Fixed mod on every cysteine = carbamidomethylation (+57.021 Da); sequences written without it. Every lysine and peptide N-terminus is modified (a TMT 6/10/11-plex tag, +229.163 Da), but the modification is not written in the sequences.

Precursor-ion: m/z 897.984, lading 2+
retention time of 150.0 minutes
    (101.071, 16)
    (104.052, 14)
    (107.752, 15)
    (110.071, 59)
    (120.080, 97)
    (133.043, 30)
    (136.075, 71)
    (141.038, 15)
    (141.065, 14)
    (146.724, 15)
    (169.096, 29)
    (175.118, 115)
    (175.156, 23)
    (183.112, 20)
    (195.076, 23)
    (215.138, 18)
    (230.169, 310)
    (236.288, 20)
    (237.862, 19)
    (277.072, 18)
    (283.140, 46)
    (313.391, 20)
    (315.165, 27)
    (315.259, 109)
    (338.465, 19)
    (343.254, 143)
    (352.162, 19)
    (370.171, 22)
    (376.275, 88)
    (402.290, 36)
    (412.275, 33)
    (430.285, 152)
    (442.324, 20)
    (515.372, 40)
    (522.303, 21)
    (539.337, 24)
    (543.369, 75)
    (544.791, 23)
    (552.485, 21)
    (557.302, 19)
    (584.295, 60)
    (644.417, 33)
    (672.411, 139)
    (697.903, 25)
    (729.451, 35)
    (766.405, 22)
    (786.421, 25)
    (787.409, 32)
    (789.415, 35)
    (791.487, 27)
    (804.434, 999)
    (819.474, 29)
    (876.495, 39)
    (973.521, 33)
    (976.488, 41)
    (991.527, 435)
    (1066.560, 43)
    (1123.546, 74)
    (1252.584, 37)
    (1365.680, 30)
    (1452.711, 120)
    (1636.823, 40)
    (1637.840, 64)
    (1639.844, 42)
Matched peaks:
y1 +R: 175.118
y4 +SLF: 522.303
y7 +PAN: 804.434
y9 +GD: 976.488
y10 +F: 1123.546
y11 +E: 1252.584
y12 +L: 1365.680
y13 +S: 1452.711
b1 +L: 343.254
b2 +S: 430.285
b3 +L: 543.369
b4 +E: 672.411
b5 +F: 819.474
b6 +G: 876.495
b7 +D: 991.527
y7-H2O: 786.421
y7-NH3: 787.409
b2-H2O: 412.275
b7-H2O: 973.521
a1: 315.259
a2: 402.290
a3: 515.372
a4: 644.417
a5: 791.487
int(PA): 169.096
int(PAN): 283.140
int(NSL): 315.165
int(PANS): 370.171
imm F: 120.080
intact tag: 230.169
Best candidate: LSLEFGDPANSLFR (confident, 99%)
Elemental formula: C79[13C]4H128N19[15N]O24 | Share of listed intensity explained: 77% | Cleavages seen: 9 of 13 | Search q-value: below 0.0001 | Protein's organism: Felis catus | Observed mass: 1793.953 Da | Order not shown by the fragments: P8-N10, S11-F13

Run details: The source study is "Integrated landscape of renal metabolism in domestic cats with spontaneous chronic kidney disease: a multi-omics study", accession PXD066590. The analysed material came from Felis catus. Conditions of this sample: material: kidney cortex. Proteins were cut into peptides with trypsin. MS instrument: Orbitrap Fusion Lumos.